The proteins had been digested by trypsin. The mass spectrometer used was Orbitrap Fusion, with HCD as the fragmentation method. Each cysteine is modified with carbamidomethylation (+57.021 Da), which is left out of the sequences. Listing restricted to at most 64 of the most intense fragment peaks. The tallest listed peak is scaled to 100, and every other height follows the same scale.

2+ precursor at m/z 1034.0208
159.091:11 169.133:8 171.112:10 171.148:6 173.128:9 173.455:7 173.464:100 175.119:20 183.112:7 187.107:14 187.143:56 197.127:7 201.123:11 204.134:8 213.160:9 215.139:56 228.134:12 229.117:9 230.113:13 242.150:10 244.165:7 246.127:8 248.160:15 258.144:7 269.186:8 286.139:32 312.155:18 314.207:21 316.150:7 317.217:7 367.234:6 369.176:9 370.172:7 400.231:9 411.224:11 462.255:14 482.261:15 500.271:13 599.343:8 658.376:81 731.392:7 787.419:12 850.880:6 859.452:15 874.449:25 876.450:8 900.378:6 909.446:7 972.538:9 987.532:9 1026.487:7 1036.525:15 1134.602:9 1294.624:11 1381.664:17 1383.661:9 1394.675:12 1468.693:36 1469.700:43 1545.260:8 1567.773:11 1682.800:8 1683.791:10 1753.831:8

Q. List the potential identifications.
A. TLVADVSSCFLSEPVDVTK
Estimated confidence: 0.99
Close rivals: none

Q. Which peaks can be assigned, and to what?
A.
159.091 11 none
169.133 8 none
171.112 10 int VA
171.148 6 none
173.128 9 int LS-CO
173.455 7 none
173.464 100 none
175.119 20 none
183.112 7 int LS-H2O
187.107 14 int VS
187.143 56 a2
197.127 7 b2-H2O
201.123 11 int LS
204.134 8 none
213.160 9 int LV
215.139 56 b2
228.134 12 none
229.117 9 none
230.113 13 none
242.150 10 none
244.165 7 none
246.127 8 none
248.160 15 y2
258.144 7 none
269.186 8 none
286.139 32 int VAD
312.155 18 int PVD
314.207 21 b3
316.150 7 int DVT
317.217 7 none
367.234 6 b4-H2O
369.176 9 none
370.172 7 none
400.231 9 none
411.224 11 int PVDV
462.255 14 y4
482.261 15 b5-H2O
500.271 13 b5
599.343 8 b6
658.376 81 y6
731.392 7 none
787.419 12 y7
850.880 6 none
859.452 15 none
874.449 25 y8
876.450 8 none
900.378 6 none
909.446 7 none
972.538 9 none
987.532 9 y9
1026.487 7 none
1036.525 15 none
1134.602 9 y10
1294.624 11 y11
1381.664 17 y12
1383.661 9 none
1394.675 12 none
1468.693 36 y13
1469.700 43 y13 13C
1545.260 8 none
1567.773 11 y14
1682.800 8 y15
1683.791 10 y15 13C
1753.831 8 y16
Likely co-fragmented peptide: TQSAFSDDGLAIGAGLEDLGK, charge 2, m/z 1033.01; its peaks: y2 = 204.134, b2 = 230.113, y3 = 317.217, y7 = 731.392, y9 = 859.452, y10 = 972.538